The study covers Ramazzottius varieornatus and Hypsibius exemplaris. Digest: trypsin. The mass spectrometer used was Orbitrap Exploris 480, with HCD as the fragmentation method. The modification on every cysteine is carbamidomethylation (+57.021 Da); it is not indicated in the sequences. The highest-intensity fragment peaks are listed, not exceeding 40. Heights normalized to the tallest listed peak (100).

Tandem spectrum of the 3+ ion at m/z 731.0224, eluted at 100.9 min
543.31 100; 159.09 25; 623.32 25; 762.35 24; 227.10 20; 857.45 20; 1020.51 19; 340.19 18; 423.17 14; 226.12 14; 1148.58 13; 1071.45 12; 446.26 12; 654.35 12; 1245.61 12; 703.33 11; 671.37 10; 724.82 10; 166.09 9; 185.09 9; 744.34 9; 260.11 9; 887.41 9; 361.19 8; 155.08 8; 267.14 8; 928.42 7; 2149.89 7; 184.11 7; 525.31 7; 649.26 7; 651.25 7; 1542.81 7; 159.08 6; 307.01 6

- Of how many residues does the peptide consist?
  Number of residues: 19.

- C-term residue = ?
  K, lysine.

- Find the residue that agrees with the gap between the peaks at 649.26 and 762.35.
  The spacing of 113.09 matches leucine or isoleucine (L/I), whose residue mass is 113.08.

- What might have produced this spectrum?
  QMYPEIPSPGAYWQPPTTK, probability 99%

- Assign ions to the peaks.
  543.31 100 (y5); 159.09 25 (imm W); 623.32 25 (y11++); 762.35 24 (b6); 227.10 20 (internal PE); 857.45 20 (y7); 1020.51 19 (y8); 340.19 18 (internal PEI); 423.17 14 (b3); 226.12 14 (internal QP); 1148.58 13 (y10); 1071.45 12 (none); 446.26 12 (y4); 654.35 12 (y6-NH3); 1245.61 12 (y11); 703.33 11 (none); 671.37 10 (y6); 724.82 10 (none); 166.09 9 (none); 185.09 9 (internal PS); 744.34 9 (b6-H2O); 260.11 9 (b2); 887.41 9 (none); 361.19 8 (none); 155.08 8 (internal PG); 267.14 8 (none); 928.42 7 (b8-H2O); 2149.89 7 (none); 184.11 7 (none); 525.31 7 (y5-H2O); 649.26 7 (b5); 651.25 7 (none); 1542.81 7 (y14); 159.08 6 (none); 307.01 6 (none)

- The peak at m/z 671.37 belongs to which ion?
  The ion at m/z 671.37 is y6, corresponding to the last 6 residues (QPPTTK), charge 1+.

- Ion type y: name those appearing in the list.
  y4, y5, y6, y7, y8, y10, y11 and y14.

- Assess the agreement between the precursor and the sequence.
  -0.1 ppm, based on a calculated m/z of 731.0225.

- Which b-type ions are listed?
  b2, b3, b5 and b6.